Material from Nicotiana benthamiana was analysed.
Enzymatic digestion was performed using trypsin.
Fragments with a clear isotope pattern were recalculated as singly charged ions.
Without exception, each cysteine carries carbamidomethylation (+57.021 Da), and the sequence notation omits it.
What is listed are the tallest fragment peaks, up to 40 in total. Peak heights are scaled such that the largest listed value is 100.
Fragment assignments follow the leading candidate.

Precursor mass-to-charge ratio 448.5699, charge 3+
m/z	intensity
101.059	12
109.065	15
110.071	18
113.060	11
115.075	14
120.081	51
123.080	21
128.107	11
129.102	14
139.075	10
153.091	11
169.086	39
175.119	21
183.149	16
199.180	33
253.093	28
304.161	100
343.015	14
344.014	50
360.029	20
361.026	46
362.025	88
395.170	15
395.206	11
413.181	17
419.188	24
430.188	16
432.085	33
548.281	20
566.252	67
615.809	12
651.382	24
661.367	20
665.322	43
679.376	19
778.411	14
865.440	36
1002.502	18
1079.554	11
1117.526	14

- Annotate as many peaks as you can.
  y1 = 175.119, y2 = 304.161, y3 = 419.188, y4 = 566.252, y5 = 665.322, y6 = 778.411, y7 = 865.440, y8 = 1002.502, y9 = 1117.526, y10²⁺ = 615.809, b6 = 679.376, b5-H2O = 548.281, b6-H2O = 661.367, a2 = 199.180, a6 = 651.382, int(DH) = 253.093, H immonium = 110.071, F immonium = 120.081

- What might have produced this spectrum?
  LIDHSIVFDER [confident]

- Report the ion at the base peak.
  The ion observed at m/z 304.161 is y2. It represents the last 2 residues (ER), charge 1+.

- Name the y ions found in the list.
  y1, y2, y3, y4, y5, y6, y7, y8, y9 and y10.